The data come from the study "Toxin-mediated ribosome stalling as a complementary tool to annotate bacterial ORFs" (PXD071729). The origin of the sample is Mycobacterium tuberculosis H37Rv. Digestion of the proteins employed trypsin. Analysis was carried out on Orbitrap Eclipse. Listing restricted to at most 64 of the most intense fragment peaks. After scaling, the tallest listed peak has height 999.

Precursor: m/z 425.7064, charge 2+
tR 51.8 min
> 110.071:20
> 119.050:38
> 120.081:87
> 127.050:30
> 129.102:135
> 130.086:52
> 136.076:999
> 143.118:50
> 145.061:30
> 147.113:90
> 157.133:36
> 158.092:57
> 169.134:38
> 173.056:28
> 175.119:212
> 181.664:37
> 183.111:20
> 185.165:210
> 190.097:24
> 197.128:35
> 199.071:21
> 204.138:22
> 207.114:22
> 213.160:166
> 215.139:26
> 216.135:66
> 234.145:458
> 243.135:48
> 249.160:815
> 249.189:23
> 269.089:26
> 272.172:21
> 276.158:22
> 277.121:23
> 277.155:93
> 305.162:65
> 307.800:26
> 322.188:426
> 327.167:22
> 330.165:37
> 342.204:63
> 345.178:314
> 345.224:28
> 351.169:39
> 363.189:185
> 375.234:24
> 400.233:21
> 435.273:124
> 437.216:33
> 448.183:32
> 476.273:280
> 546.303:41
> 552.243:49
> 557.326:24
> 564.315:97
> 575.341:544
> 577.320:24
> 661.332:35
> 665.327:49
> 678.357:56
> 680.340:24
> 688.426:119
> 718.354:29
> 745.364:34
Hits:
1) DGNELFR (confidence 99%)
Modified residues: none | Calculated mass: 849.3981 Da | Mass error: +0.2 ppm | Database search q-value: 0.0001 | From protein: Uncharacterized protein Rv1260 (Rv1260, P9WM51) | Protein positions: 78-84 | Taxon: Mycobacterium tuberculosis | Precursor neutral mass: 849.398 Da | Residues the ladder does not order: D1-G2
Fragment matches:
> 110.071:20 unassigned
> 119.050:38 unassigned
> 120.081:87 imm F
> 127.050:30 unassigned
> 129.102:135 unassigned
> 130.086:52 unassigned
> 136.076:999 unassigned
> 143.118:50 unassigned
> 145.061:30 a2
> 147.113:90 unassigned
> 157.133:36 unassigned
> 158.092:57 y1-NH3
> 169.134:38 unassigned
> 173.056:28 b2
> 175.119:212 y1
> 181.664:37 unassigned
> 183.111:20 unassigned
> 185.165:210 unassigned
> 190.097:24 unassigned
> 197.128:35 unassigned
> 199.071:21 unassigned
> 204.138:22 unassigned
> 207.114:22 unassigned
> 213.160:166 unassigned
> 215.139:26 unassigned
> 216.135:66 unassigned
> 234.145:458 unassigned
> 243.135:48 unassigned
> 249.160:815 unassigned
> 249.189:23 unassigned
> 269.089:26 b3-H2O
> 272.172:21 unassigned
> 276.158:22 unassigned
> 277.121:23 unassigned
> 277.155:93 unassigned
> 305.162:65 y2-NH3
> 307.800:26 unassigned
> 322.188:426 y2
> 327.167:22 unassigned
> 330.165:37 unassigned
> 342.204:63 unassigned
> 345.178:314 unassigned
> 345.224:28 unassigned
> 351.169:39 unassigned
> 363.189:185 unassigned
> 375.234:24 unassigned
> 400.233:21 unassigned
> 435.273:124 y3
> 437.216:33 unassigned
> 448.183:32 unassigned
> 476.273:280 unassigned
> 546.303:41 y4-H2O
> 552.243:49 unassigned
> 557.326:24 unassigned
> 564.315:97 y4
> 575.341:544 unassigned
> 577.320:24 unassigned
> 661.332:35 y5-NH3
> 665.327:49 unassigned
> 678.357:56 y5
> 680.340:24 unassigned
> 688.426:119 unassigned
> 718.354:29 y6-NH3
> 745.364:34 unassigned
Further peaks fit a co-eluting peptide: YIVLESK (2+, m/z 426.25): 147.113 [y1], 234.145 [y2], 277.155 [b2], 363.189 [y3], 476.273 [y4], 575.341 [y5], 688.426 [y6]